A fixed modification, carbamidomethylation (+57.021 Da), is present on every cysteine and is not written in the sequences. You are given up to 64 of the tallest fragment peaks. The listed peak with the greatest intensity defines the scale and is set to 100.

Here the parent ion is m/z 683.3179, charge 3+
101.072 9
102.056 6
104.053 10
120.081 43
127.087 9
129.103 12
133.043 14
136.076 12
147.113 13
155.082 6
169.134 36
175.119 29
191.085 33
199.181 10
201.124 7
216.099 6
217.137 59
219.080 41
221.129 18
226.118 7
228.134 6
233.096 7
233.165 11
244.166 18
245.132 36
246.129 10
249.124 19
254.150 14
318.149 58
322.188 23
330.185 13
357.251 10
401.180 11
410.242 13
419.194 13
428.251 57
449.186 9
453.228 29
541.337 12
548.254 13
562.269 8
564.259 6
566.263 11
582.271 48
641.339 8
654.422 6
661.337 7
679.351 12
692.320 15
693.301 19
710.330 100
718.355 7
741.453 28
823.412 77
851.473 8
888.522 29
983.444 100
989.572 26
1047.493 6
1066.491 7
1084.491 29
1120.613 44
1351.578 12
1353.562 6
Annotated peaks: 175.119 -> y1 +R; 322.188 -> y2 +F; 453.228 -> y3 +M; 582.271 -> y4 +E; 710.330 -> y5 +Q; 823.412 -> y6 +I; 983.444 -> y7 +C; 1084.491 -> y8 +T; 219.080 -> b2 +M[Oxidation]A; 318.149 -> b3 +V; 419.194 -> b4 +T; 566.263 -> b5 +F; 679.351 -> b6 +I; 564.259 -> y4-H2O; 692.320 -> y5-H2O; 693.301 -> y5-NH3; 1066.491 -> y8-H2O; 1351.578 -> y11-H2O; 155.082 -> b2-CH4SO; 254.150 -> b3-CH4SO; 548.254 -> b5-H2O; 661.337 -> b6-H2O; 718.355 -> b7-H2O; 1047.493 -> b10-H2O; 191.085 -> a2; 201.124 -> internal VT; 216.099 -> internal NT; 221.129 -> internal TF-CO; 249.124 -> internal TF; 101.072 -> immonium Q; 102.056 -> immonium E; 104.053 -> immonium M; 120.081 -> immonium F; 133.043 -> immonium C(cam)
Assignment: M[Oxidation]AVTFIGNNTCIQEMFR (confidence 0.99)
Modifications: oxidation on M1 | Monoisotopic mass: 2046.9325 Da | Bond coverage: 13 of 16 | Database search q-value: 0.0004 | Source protein: Tubulin beta chain (TB927.1.2330, Q4GYY6) | Protein's organism: Trypanosoma brucei | Observed mass: 2046.932 Da

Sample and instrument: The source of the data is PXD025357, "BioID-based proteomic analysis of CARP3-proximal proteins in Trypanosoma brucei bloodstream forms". Taxon: Trypanosoma brucei. Recorded for this sample: material: cells; time: bloodstream form. Digest: trypsin. Run on Q Exactive. Where isotope peaks gave a fragment's charge, it was converted to its singly charged m/z.